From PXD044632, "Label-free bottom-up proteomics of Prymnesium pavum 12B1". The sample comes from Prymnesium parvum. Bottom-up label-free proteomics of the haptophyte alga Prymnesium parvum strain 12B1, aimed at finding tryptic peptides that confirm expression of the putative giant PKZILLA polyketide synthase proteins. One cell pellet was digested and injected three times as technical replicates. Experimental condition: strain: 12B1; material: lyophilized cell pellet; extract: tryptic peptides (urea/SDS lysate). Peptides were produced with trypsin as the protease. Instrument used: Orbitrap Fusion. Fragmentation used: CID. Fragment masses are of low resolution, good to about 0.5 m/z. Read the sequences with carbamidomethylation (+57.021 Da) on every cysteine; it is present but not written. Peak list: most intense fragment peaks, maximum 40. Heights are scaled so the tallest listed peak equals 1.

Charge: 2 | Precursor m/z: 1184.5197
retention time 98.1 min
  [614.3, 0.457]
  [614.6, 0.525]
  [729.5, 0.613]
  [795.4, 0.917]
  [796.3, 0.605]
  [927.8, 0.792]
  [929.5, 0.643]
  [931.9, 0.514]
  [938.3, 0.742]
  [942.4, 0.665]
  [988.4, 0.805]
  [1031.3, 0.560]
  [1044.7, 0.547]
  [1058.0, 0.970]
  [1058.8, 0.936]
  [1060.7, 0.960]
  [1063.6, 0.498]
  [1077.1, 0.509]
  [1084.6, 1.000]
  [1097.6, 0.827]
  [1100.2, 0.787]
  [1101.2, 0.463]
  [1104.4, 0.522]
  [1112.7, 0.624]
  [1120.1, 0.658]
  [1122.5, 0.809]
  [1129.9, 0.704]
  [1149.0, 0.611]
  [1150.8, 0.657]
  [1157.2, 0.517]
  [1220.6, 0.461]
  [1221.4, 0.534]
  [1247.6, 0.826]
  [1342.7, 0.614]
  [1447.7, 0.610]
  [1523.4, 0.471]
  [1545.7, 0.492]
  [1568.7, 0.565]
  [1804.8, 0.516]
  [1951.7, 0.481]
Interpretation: DMFIGNNEM(+15.99)EIEEADPVSGVR
How sure: 0.90
Other candidates: -
Calculated monoisotopic mass: 2367.0359 Da
Mass error: -4.7 ppm
Bond coverage: 7 of 20
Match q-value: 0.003
Protein match: Uncharacterized protein (AB1Y20_020885, A0AB34JUU1)
Protein positions: 183-203
Organism: Prymnesium parvum
Observed mass: 2367.025 Da
Order not fixed by the main ion series: D1-G5, N6-E8, M9-I11, P16-R21
Peak labels:
614.6: y6
729.5: y7
929.5: y9
1058.8: y10
1447.7: y13
1568.7: b13
1804.8: y16